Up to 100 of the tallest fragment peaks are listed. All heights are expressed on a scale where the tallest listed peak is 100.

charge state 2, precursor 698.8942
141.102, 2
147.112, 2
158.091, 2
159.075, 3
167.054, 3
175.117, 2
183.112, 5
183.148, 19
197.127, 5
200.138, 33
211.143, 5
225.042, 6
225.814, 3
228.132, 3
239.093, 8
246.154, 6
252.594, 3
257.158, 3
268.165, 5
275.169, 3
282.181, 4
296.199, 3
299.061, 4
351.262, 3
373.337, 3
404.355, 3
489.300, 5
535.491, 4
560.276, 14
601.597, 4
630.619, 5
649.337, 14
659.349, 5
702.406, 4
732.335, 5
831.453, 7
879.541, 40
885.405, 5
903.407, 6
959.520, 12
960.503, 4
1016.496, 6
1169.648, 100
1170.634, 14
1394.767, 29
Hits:
#1 NLPLQENVTIQK [almost certain]
Elemental formula: C61H105N17O20
Calculated monoisotopic mass: 1395.7722 Da
Error: +1.2 ppm
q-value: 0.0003
Protein's organism: Homo sapiens
Precursor neutral mass: 1395.774 Da
Specificity: one end was not made by the enzyme
Fragment matches: 1169.648 y10, 200.138 a2, 959.520 y8, 831.453 y7, 489.300 y4, 702.406 y6, 257.158 y2-H2O, 275.169 y2, 228.132 b2, 147.112 y1

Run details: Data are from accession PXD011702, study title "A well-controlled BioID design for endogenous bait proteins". The analysed material came from Homo sapiens. Sample conditions: strain: HCT116; material: cells; treatment: doxorubicin and biotin; dose: doxorubicin 1 µM; biotin 50 µM; time: 24 h; medium: McCoy's 5A with dialyzed FBS; extract: streptavidin enrichment of biotinylated proteins. Digestion was done with trypsin. Data were collected on Q Exactive. Multiply charged fragments may be listed at their singly charged m/z, since the data were charge-deconvoluted.